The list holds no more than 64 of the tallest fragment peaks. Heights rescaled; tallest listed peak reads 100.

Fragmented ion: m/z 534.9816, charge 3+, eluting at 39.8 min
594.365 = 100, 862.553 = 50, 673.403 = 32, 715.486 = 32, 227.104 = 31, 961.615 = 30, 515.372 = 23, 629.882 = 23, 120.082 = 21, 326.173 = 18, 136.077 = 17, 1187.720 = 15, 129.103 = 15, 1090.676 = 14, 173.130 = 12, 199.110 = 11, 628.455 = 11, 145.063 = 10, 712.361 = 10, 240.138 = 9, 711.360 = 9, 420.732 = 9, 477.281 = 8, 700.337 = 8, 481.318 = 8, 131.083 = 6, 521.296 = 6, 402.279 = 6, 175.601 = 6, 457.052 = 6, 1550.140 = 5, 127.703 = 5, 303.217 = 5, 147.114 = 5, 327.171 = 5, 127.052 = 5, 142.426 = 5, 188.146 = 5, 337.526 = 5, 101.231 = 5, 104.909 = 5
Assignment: GSLSAPEVFSLLVRK (prob. 99%)
Modified residues: none
Chemical formula: C73H123N19O21
Calculated monoisotopic mass: 1601.9141 Da
Precursor mass error: +5.5 ppm
Cleavages seen: 13 of 14
Order taken from the database: G1-S2
Labelled peaks: 594.365 -> y10++ | 862.553 -> y7 | 673.403 -> y12++ | 715.486 -> y6 | 227.104 -> PE internal | 961.615 -> y8 | 515.372 -> y4 | 629.882 -> y11++ | 120.082 -> immonium F | 326.173 -> PEV internal | 1187.720 -> y10 | 129.103 -> y1-H2O | 1090.676 -> y9 | 199.110 -> PE-CO internal | 628.455 -> y5 | 145.063 -> b2 | 240.138 -> b3-H2O | 481.318 -> y8++ | 402.279 -> y3 | 303.217 -> y2 | 147.114 -> y1 | 327.171 -> b4-H2O | 127.052 -> b2-H2O

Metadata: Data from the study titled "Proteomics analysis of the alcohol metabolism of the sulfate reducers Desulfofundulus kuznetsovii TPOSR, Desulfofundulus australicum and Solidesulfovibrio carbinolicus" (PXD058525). Sample details: material: cells; genotype: wild type; treatment: electron donor: methanol; dose: 20 mM; medium: sulfate basal medium with cobalt and vitamin B12; time: mid-exponential phase. Proteolysis: trypsin. Note that the data were acquired on Orbitrap Exploris 480 with HCD fragmentation.